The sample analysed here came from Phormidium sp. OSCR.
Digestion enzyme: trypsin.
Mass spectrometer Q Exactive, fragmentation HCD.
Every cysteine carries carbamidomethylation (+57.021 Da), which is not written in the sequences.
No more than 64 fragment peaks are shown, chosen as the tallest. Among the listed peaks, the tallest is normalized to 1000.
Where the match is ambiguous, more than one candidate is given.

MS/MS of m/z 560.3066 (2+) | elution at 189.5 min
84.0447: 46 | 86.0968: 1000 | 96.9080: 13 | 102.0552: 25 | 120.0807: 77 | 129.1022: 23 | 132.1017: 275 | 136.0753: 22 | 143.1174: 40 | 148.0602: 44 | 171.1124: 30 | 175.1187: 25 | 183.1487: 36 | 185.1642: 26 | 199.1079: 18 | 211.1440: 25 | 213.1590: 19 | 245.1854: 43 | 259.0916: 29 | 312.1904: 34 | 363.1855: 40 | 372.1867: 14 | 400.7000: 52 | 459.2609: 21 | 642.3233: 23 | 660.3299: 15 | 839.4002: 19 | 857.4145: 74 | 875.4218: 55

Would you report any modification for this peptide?
No, there is none to report.

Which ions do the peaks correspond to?
132.1017 (y1 +L); 245.1854 (y2 +L); 199.1079 (b2 +TP); 312.1904 (b3 +I); 459.2609 (b4 +F); 660.3299 (b7 +GGS); 875.4218 (b10 +TGG); 642.3233 (b7-H2O); 857.4145 (b10-H2O); 171.1124 (a2); 183.1487 (internal PI-CO); 211.1440 (internal PI); 86.0968 (imm. L/I); 120.0807 (imm. F)

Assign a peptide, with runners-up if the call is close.
TPIFGGSTGGLL
P(correct): 0.99

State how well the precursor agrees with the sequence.
Calculated m/z 560.3059 implies an error of +1.3 ppm.

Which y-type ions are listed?
y1 and y2.

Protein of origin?
Photosystem I reaction center subunit II (NIES30_03760, A0A1U7J8S7, Phormidium tenue), residues 9 to 20.

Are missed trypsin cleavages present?
Zero.